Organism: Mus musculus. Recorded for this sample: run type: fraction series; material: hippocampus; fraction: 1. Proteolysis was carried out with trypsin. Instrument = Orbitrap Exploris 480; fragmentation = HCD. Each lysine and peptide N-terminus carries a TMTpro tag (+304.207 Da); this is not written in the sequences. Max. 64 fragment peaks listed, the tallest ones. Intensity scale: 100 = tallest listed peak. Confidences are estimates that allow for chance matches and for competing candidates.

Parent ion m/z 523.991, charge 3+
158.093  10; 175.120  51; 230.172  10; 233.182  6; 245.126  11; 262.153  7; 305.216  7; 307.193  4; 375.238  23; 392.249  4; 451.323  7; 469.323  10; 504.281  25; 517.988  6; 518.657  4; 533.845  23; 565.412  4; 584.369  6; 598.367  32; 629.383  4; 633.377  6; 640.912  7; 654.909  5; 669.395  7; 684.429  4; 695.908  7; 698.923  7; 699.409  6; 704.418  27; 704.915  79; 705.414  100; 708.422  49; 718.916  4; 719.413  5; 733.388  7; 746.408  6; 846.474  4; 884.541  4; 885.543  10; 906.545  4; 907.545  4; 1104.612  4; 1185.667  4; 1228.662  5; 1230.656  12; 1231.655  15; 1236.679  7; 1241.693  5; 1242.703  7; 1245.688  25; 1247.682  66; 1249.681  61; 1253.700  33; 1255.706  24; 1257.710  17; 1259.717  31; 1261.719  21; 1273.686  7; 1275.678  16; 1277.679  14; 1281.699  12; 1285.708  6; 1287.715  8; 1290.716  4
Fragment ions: 175.120 -> y1 +R | 262.153 -> y2 +S | 375.238 -> y3 +L | 504.281 -> y4 +E | 746.408 -> y6 +LE | 392.249 -> b1 +S | 469.323 -> b3²⁺ +KL | 533.845 -> b4²⁺ +E | 598.367 -> b5²⁺ +E | 654.909 -> b6²⁺ +L | 158.093 -> y1-NH3 | 245.126 -> y2-NH3 | 517.988 -> p-H2O³⁺ | 305.216 -> intact tag
Best match: SKLEELSR (0.99)
Molecular formula: C56[13C]14H122N14[15N]4O21 | Intensity explained: 22% | Bond coverage: 7 of 7 | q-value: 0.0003